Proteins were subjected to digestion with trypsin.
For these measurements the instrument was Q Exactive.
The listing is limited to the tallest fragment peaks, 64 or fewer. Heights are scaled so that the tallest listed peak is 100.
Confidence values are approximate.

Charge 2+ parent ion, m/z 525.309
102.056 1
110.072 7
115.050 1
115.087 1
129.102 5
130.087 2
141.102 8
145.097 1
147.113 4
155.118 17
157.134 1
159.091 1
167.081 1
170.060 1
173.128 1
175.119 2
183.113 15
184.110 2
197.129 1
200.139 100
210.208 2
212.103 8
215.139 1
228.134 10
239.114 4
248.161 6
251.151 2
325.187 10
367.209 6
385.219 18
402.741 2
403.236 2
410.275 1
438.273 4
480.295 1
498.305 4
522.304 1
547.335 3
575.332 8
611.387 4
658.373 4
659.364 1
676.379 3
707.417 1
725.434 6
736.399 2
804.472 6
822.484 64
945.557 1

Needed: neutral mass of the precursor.
Taking the proton mass 1.00728 off the m/z and then multiplying by 2 gives 1048.603 Da.

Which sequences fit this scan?
NIPNLIHTK [99%]

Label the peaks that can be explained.
147.113: y1, 248.161: y2, 385.219: y3, 498.305: y4, 611.387: y5, 725.434: y6, 822.484: y7, 228.134: b2, 325.187: b3, 129.102: y1-H2O, 130.087: y1-NH3, 367.209: y3-H2O, 480.295: y4-H2O, 707.417: y6-H2O, 804.472: y7-H2O, 402.741: y7-H2O(2+), 403.236: y7-NH3(2+), 200.139: a2, 184.110: int PN-CO, 212.103: int PN, 239.114: int HT, 251.151: int IH, 438.273: int IPNL, 575.332: int PNLIH, 676.379: int PNLIHT, 110.072: immonium H

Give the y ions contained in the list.
y1, y2, y3, y4, y5, y6 and y7.

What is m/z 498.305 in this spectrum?
The peak at m/z 498.305 is y4: the last 4 residues (IHTK), charge 1+.